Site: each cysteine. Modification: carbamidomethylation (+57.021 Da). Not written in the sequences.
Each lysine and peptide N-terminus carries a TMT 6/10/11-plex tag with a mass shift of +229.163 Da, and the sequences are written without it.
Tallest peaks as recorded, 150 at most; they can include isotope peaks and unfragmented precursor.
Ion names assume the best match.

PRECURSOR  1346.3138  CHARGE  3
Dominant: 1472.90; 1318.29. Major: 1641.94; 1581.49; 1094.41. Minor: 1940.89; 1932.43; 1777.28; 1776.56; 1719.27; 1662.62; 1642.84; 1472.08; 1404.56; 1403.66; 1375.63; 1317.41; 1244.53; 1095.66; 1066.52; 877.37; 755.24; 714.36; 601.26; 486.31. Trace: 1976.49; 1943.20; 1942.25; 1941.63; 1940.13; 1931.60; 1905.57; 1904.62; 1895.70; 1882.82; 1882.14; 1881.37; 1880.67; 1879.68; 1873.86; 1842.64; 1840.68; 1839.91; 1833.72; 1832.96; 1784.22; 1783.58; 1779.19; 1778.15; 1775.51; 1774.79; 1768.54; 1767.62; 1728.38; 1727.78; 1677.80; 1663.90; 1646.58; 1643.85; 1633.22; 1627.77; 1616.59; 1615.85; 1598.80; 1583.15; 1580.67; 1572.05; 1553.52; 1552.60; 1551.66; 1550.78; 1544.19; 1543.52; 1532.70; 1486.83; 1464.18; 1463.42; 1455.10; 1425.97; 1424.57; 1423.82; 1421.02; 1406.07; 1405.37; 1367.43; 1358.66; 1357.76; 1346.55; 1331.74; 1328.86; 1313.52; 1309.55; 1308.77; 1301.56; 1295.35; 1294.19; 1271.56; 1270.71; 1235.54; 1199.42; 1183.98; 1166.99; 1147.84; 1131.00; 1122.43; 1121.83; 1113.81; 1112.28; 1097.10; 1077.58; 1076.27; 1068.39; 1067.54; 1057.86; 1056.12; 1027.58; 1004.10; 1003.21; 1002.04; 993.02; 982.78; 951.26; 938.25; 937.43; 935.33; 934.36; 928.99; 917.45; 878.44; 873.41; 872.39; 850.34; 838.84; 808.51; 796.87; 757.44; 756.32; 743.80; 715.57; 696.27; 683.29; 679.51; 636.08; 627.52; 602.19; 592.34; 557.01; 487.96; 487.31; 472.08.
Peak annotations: 486.31 [y4] | 487.31 [y4 isotope] | 601.26 [y5 or b3] | 714.36 [b4] | 743.80 [y12^2] | 755.24 [y7] | 756.32 [y7 isotope] | 877.37 [b5] | 878.44 [b5 isotope] | 934.36 [b6] | 935.33 [b6 isotope] | 937.43 [y15^2] | 1002.04 [y16^2] | 1066.52 [y17^2] | 1094.41 [b7] | 1131.00 [y18^2] | 1244.53 [y20^2] | 1270.71 [y10] | 1308.77 [y21-H2O^2] | 1317.41 [y21^2] | 1357.76 [y11] | 1358.66 [y11 isotope] | 1403.66 [b10] | 1404.56 [b10 isotope] | 1423.82 [y23^2] | 1472.08 [y24^2] | 1550.78 [b11] | 1580.67 [y26^2] | 1641.94 [b24^2] | 1662.62 [y27^2] | 1719.27 [y28^2 or b26^2] | 1727.78 [y14-NH3] | 1776.56 [b27^2] | 1839.91 [y30^2] | 1873.86 [y15]
Best hit: EIELYGCPPDFPEEEEEEEESSAKPGDIVVR
Match probability: 0.99
Chemical formula: C170[13C]8H272N38[15N]2O64S; Calculated mass: 4035.9189 Da; Precursor error: +0.2 ppm; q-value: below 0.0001; Organism: Mus musculus; Neutral mass: 4035.920 Da; Residues whose order the peaks leave open: I2-L4, P9-D10, P12-E13, S22-K24, P25-D27, I28-R31

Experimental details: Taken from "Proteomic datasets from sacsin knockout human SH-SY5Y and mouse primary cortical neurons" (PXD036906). The specimen is from Mus musculus. The study asks how loss of sacsin, the protein mutated in the inherited cerebellar ataxia ARSACS, causes cellular deficits. Sacsin knockout and wild type human SH-SY5Y cells and mouse primary cortical neurons were profiled by proteome, phosphoproteome, kinome and surfaceome analyses. The single run here is a TMT-multiplexed primary neuron proteome search result that combines both genotypes. Proteins were proteolysed with trypsin. Dissociation method: CID. Low-resolution MS/MS; allow 0.5 m/z on fragment masses.